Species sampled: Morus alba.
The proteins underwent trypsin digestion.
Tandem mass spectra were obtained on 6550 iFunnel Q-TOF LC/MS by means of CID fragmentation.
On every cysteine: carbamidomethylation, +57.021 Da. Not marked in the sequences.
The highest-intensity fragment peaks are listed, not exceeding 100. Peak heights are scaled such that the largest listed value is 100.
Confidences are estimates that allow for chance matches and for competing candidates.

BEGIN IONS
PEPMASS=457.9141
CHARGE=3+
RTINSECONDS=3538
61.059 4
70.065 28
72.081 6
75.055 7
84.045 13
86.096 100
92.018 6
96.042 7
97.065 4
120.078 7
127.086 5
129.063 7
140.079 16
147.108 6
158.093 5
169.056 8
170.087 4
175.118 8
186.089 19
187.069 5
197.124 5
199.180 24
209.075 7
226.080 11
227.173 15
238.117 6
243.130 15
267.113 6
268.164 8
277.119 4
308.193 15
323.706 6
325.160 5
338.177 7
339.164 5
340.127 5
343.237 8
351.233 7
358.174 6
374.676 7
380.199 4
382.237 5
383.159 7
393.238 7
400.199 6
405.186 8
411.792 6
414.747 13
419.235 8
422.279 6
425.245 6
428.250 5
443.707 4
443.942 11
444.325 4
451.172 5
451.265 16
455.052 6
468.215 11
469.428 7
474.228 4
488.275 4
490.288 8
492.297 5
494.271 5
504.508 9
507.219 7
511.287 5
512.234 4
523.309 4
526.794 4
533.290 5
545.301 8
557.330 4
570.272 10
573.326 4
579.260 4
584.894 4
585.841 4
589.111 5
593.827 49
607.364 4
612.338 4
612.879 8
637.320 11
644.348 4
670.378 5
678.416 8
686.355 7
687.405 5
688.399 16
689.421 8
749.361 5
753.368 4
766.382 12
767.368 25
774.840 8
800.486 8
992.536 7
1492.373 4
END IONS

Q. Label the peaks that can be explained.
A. {"y1": 175.12, "y2": 338.18, "y3": 451.27, "y5": 637.32, "y6": 766.38, "y8": 992.54, "y9++": 545.30, "y10++": 593.83, "b2": 186.09, "b4": 380.20, "a2": 158.09, "P immonium": 70.07, "E-H2O immonium": 84.05, "L/I immonium": 86.10}

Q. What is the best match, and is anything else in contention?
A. GQPPIIEGELYR
Probability correct: 99%

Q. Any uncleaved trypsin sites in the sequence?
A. Zero.

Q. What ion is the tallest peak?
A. The m/z 86.096 peak is L/I immonium, meaning the immonium ion of leucine or isoleucine.